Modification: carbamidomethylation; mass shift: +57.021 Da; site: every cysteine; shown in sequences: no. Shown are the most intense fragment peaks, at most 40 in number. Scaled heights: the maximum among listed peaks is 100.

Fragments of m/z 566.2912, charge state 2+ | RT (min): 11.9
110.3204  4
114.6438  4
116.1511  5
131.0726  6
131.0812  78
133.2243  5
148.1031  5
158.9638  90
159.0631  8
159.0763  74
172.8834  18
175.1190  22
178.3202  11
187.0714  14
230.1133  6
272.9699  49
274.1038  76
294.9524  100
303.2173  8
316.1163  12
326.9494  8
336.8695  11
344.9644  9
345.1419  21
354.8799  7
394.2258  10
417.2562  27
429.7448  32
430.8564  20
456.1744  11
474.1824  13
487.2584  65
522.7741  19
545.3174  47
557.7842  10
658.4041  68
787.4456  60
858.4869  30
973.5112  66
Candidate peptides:
1. SADAELQNKR [0.99]
Modified residues: none | Precursor error: -0.1 ppm | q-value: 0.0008 | Observed mass: 1130.568 Da | Order taken from the database: none
Matched peaks:
131.0812: a2
159.0763: b2
175.1190: y1
187.0714: int AD
274.1038: b3
303.2173: y2
316.1163: int DAE
345.1419: b4
394.2258: y6++
417.2562: y3
429.7448: y7++
456.1744: b5-H2O
474.1824: b5
487.2584: y8++
522.7741: y9++
545.3174: y4
557.7842: p-NH3++
658.4041: y5
787.4456: y6
858.4869: y7
973.5112: y8

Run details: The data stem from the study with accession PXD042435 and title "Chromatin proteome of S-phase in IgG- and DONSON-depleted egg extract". Material from Xenopus laevis was analysed. Proteins were subjected to digestion with trypsin. Mass spectrometer used: Orbitrap Fusion Lumos.